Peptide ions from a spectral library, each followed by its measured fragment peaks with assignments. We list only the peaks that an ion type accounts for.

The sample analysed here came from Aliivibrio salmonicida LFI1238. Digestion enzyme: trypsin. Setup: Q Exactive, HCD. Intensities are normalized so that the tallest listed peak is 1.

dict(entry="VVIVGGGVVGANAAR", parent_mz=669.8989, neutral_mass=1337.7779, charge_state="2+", peakList=[
    (143.0816, 0.079, "internal AA"),
    (171.1492, 0.397, "a2"),
    (175.1190, 0.259, "y1"),
    (185.1649, 0.321, "internal VI-CO"),
    (199.1442, 1.000, "b2"),
    (213.1598, 0.188, "internal VI"),
    (214.1186, 0.163, "internal VGG"),
    (256.1656, 0.068, "internal GVV"),
    (271.1399, 0.089, "internal VGGG"),
    (312.2281, 0.409, "b3"),
    (559.2947, 0.229, "y6"),
    (658.3625, 0.245, "y7"),
    (814.4537, 0.075, "y9"),
    (871.4745, 0.165, "y10"),
    (928.4959, 0.604, "y11")
])
ID confidence: 99%

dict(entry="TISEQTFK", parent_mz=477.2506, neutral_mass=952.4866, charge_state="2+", peakList=[
    (74.0606, 0.063, "a1"),
    (84.0449, 0.026, "imm. E-H2O"),
    (84.0813, 0.044, "imm. K-NH3"),
    (86.0969, 0.229, "imm. L/I"),
    (101.0713, 0.154, "imm. Q"),
    (120.0808, 0.023, "imm. F"),
    (129.1022, 0.056, "y1-H2O"),
    (130.0863, 0.025, "y1-NH3"),
    (147.1127, 0.051, "y1"),
    (187.1440, 1.000, "a2"),
    (189.0870, 0.015, "internal SE-CO"),
    (215.1389, 0.092, "b2"),
    (217.0818, 0.022, "internal SE"),
    (294.1810, 0.035, "y2"),
    (345.1385, 0.012, "internal SEQ"),
    (395.2283, 0.029, "y3"),
    (446.1869, 0.015, "internal SEQT"),
    (523.2880, 0.017, "y4"),
    (739.3616, 0.090, "y6")
])
ID confidence: 99%

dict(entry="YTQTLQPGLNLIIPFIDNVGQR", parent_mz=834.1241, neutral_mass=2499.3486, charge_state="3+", peakList=[
    (175.1189, 0.052, "y1"),
    (212.1028, 0.038, "internal TQ-H2O"),
    (217.1334, 0.156, "internal PF-CO"),
    (228.1341, 0.039, "internal LN"),
    (230.1133, 0.043, "internal TQ"),
    (245.1283, 0.136, "internal PF"),
    (265.1181, 0.039, "b2"),
    (268.1653, 0.037, "internal PGL"),
    (341.2182, 0.046, "internal LNL"),
    (360.1985, 0.062, "y3"),
    (375.1660, 0.047, "b3-H2O"),
    (382.2080, 0.180, "internal PGLN"),
    (393.1765, 0.037, "b3"),
    (473.2396, 0.038, "internal PFID"),
    (476.2137, 0.051, "b4-H2O"),
    (494.2225, 0.041, "b4"),
    (495.2923, 0.224, "internal PGLNL"),
    (523.2750, 0.171, "y9++"),
    (573.3101, 0.261, "y5"),
    (589.2978, 0.086, "b5-H2O"),
    (607.3069, 0.061, "b5"),
    (608.3762, 0.092, "internal PGLNLI"),
    (688.3364, 0.141, "y6"),
    (717.3557, 0.056, "b6-H2O"),
    (735.3665, 0.086, "b6"),
    (801.4204, 0.165, "y7"),
    (948.4893, 0.126, "y8"),
    (1028.5186, 0.040, "y9-NH3"),
    (1045.5419, 1.000, "y9"),
    (1116.5687, 0.056, "b10"),
    (1158.6261, 0.182, "y10"),
    (1229.6527, 0.073, "b11"),
    (1271.7108, 0.059, "y11")
])
ID confidence: 99%

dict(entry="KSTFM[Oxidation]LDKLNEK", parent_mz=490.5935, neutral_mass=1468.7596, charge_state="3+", peakList=[
    (102.0553, 0.049, "imm. E"),
    (120.0809, 0.255, "imm. F"),
    (129.1022, 1.000, "y1-H2O"),
    (130.0862, 0.177, "y1-NH3"),
    (147.1126, 0.264, "y1"),
    (258.1445, 0.038, "y2-H2O"),
    (276.1552, 0.034, "y2"),
    (464.2531, 0.037, "b4"),
    (503.2814, 0.057, "y4"),
    (545.2992, 0.034, "y9-CH4SO++"),
    (577.2979, 0.048, "y9++"),
    (631.3760, 0.043, "y5"),
    (746.3992, 0.037, "y6")
])
ID confidence: 99%

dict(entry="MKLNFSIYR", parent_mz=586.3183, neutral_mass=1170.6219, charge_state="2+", peakList=[
    (84.0813, 1.000, "imm. K-NH3"),
    (86.0969, 0.815, "imm. L/I"),
    (104.0532, 0.555, "imm. M"),
    (120.0809, 0.234, "imm. F"),
    (136.0756, 0.223, "imm. Y"),
    (158.0923, 0.062, "y1-NH3"),
    (175.1188, 0.336, "y1"),
    (201.1232, 0.060, "internal SI"),
    (228.1340, 0.103, "internal LN"),
    (243.1161, 0.094, "b2-NH3"),
    (260.1423, 0.401, "b2"),
    (321.1550, 0.114, "y2-NH3"),
    (338.1819, 0.084, "y2"),
    (355.2157, 0.102, "b3-H2O"),
    (373.2261, 0.262, "b3"),
    (520.7978, 0.298, "y8++"),
    (538.2979, 0.243, "y4"),
    (685.3657, 0.236, "y5"),
    (799.4084, 0.567, "y6"),
    (912.4927, 0.759, "y7")
])
ID confidence: 99%